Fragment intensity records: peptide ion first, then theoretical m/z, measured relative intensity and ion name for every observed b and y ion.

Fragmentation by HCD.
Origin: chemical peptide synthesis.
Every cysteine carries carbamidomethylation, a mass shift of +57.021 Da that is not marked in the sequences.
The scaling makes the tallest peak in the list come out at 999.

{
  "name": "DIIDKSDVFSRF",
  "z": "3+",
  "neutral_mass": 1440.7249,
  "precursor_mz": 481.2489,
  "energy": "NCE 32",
  "data": [[166.086, 116, "y1"], [229.118, 448, "b2"], [278.648, 57, "y4++"], [322.187, 46, "y2"], [328.182, 7, "y5++"], [342.202, 27, "b3"], [409.219, 574, "y3"], [457.229, 15, "b4"], [493.259, 697, "y8++"], [517.264, 33, "b9++"], [550.772, 621, "y9++"], [556.288, 906, "y4"], [585.324, 16, "b5"], [607.314, 624, "y10++"], [655.356, 388, "y5"], [663.856, 8, "y11++"], [672.356, 24, "b6"], [770.383, 394, "y6"], [787.383, 145, "b7"], [857.415, 999, "y7"], [886.452, 14, "b8"], [985.510, 136, "y8"], [1100.537, 131, "y9"]]
}

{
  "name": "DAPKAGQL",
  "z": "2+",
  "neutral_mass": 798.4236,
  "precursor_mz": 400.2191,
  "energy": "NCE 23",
  "data": [[132.102, 108, "y1"], [187.071, 293, "b2"], [260.160, 5, "y2"], [284.124, 4, "b3"], [307.187, 999, "y6++"], [317.182, 2, "y3"], [334.672, 8, "b7++"], [342.706, 20, "y7++"], [388.219, 16, "y4"], [412.219, 2, "b4"], [516.314, 42, "y5"], [540.278, 13, "b6"], [613.367, 762, "y6"], [668.336, 84, "b7"], [684.404, 1, "y7"]]
}

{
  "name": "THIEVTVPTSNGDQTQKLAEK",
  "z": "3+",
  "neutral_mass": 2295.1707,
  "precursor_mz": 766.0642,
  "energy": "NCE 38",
  "data": [[147.113, 151, "y1"], [239.114, 999, "b2"], [276.155, 95, "y2"], [341.182, 16, "b6++"], [347.193, 157, "y3"], [352.198, 445, "b3"], [460.277, 125, "y4"], [473.272, 11, "y8++"], [481.241, 280, "b4"], [559.296, 13, "y10++"], [580.309, 192, "b5"], [588.372, 109, "y5"], [659.833, 45, "y12++"], [681.357, 172, "b6"], [710.357, 18, "y13++"], [716.430, 53, "y6"], [758.884, 134, "y14++"], [780.425, 91, "b7"], [817.478, 88, "y7"], [945.536, 52, "y8"], [1060.563, 34, "y9"], [1117.585, 93, "y10"], [1231.628, 37, "y11"], [1318.660, 72, "y12"], [1419.707, 34, "y13"], [1516.760, 108, "y14"]]
}

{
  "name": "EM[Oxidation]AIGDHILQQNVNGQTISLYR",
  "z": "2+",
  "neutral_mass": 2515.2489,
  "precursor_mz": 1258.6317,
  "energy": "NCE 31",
  "data": [[175.119, 468, "y1"], [338.182, 260, "y2"], [348.122, 151, "b3"], [451.266, 181, "y3"], [538.298, 643, "y4"], [651.382, 193, "y5"], [752.430, 207, "y6"], [770.314, 648, "b7"], [883.398, 561, "b8"], [937.510, 498, "y8"], [942.508, 163, "y16++"], [1051.553, 667, "y9"], [1150.621, 262, "y10"], [1264.664, 544, "y11"], [1392.723, 692, "y12"], [1520.782, 722, "y13"], [1633.866, 999, "y14"]]
}

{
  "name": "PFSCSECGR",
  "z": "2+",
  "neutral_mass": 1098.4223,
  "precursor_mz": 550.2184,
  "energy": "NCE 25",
  "data": [[175.119, 15, "y1"], [232.140, 17, "y2"], [245.128, 357, "b2"], [332.160, 101, "b3"], [384.642, 10, "y6++"], [392.171, 49, "y3"], [428.158, 19, "y7++"], [492.191, 27, "b4"], [501.692, 79, "y8++"], [521.214, 43, "y4"], [579.223, 11, "b5"], [608.246, 121, "y5"], [708.266, 18, "b6"], [768.276, 153, "y6"], [855.308, 999, "y7"], [868.296, 4, "b7"], [1002.377, 335, "y8"]]
}